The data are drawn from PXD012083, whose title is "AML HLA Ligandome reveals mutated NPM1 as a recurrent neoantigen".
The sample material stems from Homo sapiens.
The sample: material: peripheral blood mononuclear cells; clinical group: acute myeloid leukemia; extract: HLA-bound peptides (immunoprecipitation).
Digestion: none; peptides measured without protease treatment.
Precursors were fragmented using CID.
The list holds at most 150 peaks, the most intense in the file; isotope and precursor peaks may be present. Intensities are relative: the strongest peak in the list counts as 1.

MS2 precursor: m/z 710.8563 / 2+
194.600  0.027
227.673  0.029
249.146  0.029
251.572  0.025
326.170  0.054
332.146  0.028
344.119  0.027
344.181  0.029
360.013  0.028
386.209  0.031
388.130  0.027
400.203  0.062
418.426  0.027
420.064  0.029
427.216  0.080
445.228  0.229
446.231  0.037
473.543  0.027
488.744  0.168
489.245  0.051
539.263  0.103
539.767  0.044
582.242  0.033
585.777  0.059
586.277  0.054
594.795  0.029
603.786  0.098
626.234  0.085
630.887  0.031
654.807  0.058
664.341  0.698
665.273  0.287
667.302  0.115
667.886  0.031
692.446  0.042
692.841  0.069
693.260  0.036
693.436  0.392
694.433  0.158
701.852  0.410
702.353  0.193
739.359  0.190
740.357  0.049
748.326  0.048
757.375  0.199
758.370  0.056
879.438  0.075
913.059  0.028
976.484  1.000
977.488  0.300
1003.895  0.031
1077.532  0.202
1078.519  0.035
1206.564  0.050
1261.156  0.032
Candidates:
1) ITETPSQPNSHPI | 0.90
Molecular formula: C61H97N17O22
Calculated monoisotopic mass: 1419.6994 Da
Share of listed intensity explained: 67%
Taxon: Homo sapiens
What each peak is:
- 976.484: y9
- 664.341: y6
- 701.852: parent-H2O++
- 977.488: y9 isotope
- 445.228: b4
- 1077.532: y10
- 757.375: b7
- 702.353: parent-H2O++ isotope
- 739.359: b7-H2O
- 488.744: y9++
- 539.263: y10++
- 603.786: y11++
- 427.216: b4-H2O
- 879.438: y8
- 326.170: b3-H2O
- 489.245: y9++ isotope
- 1206.564: y11
- 740.357: b7-H2O isotope
- 539.767: y10++ isotope
- 446.231: b4 isotope
- 344.181: b3
- 332.146: int(TET)